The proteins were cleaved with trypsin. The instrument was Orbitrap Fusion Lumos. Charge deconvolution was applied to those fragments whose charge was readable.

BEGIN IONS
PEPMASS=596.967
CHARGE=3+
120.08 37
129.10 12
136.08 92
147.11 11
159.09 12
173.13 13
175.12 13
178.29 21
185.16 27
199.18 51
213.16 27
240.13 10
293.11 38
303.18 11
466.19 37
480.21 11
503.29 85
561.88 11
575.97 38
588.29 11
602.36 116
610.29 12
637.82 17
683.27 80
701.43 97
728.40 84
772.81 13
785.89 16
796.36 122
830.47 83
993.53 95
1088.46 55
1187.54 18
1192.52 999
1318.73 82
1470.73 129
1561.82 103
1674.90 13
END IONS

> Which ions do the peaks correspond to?
ion	m/z
Imm-Y	136.08
y1	175.12
y2	303.18
b10++	480.21
y4	503.29
y5	602.36
b8	683.27
y6	701.43
b9	796.36
y7	830.47
y8	993.53
b11	1088.46
b12	1187.54

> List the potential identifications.
- GHSSAGDAIYEVVSLQR	confident, 99%

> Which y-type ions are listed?
y1, y2, y4, y5, y6, y7 and y8.

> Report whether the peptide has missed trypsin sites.
No, none.

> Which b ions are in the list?
b8, b9, b10, b11 and b12.